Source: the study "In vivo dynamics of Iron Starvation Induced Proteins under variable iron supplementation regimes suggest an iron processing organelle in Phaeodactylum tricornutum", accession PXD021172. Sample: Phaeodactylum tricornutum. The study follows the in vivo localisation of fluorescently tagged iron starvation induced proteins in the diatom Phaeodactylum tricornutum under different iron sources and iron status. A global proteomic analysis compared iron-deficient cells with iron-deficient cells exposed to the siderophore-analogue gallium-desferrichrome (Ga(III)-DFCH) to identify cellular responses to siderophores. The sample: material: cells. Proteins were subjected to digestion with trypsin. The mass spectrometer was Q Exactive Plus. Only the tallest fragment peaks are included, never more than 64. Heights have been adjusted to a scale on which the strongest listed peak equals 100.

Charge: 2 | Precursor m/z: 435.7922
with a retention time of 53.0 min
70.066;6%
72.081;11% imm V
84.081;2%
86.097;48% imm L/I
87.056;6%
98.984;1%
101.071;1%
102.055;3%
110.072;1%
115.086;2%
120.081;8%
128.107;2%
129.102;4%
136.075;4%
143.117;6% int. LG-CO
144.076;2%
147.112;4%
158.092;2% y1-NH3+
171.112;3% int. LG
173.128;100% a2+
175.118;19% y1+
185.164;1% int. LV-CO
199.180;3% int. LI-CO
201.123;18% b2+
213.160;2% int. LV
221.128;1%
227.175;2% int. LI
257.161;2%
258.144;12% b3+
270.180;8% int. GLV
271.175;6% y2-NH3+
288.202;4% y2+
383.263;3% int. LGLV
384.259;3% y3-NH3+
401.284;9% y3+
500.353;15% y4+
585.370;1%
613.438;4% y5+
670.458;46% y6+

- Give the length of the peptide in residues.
  Residues: 8.

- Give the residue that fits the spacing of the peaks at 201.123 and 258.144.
  The residue matching the gap of 57.021 is glycine (G), residue mass 57.021.

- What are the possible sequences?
  SLGLVLIR
Chance of being right: 0.99

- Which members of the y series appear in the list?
  y1, y2, y3, y4, y5 and y6.

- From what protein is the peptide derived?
  Sm protein B (PTTT1_LOCUS53492, A0A8J9TGD6), residues 67 to 74.

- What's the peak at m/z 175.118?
  You are looking at y1+ at m/z 175.118, which corresponds to the last residue (R), charge 1+.